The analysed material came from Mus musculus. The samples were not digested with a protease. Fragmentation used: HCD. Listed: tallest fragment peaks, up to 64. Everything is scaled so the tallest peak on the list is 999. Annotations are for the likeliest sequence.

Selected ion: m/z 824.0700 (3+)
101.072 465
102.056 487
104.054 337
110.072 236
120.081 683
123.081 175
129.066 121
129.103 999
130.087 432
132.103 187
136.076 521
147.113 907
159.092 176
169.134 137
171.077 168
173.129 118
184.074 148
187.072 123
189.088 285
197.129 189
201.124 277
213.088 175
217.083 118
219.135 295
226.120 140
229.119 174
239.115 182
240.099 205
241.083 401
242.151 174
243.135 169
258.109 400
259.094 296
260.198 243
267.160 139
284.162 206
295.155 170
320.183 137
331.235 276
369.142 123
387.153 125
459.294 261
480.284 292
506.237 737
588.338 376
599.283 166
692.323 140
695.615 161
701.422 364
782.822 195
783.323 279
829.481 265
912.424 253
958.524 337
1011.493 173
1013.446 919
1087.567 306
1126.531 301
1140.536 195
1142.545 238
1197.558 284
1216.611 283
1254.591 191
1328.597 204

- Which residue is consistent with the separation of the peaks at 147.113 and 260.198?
  Subtraction gives 113.085, which matches the residue mass of leucine or isoleucine (L/I) (113.084).

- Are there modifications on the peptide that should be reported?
  The answer is no.

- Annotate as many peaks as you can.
  101.07 = immonium Q; 102.06 = immonium E; 129.10 = y1-H2O; 130.09 = y1-NH3; 147.11 = y1; 169.13 = a2; 197.13 = b2; 260.20 = y2; 284.16 = b3; 331.24 = y3; 369.14 = QEE-H2O internal; 387.15 = QEE internal; 459.29 = y4; 480.28 = b5; 588.34 = y5; 701.42 = y6; 829.48 = y7; 958.52 = y8; 1013.45 = b10; 1087.57 = y9; 1126.53 = b11; 1216.61 = y10; 1254.59 = b12

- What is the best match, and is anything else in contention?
  VPSPVSSEDDLQEEEQLEQAIK 0.99

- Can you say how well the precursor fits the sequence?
  Computed m/z 824.0659, giving +5.0 ppm error.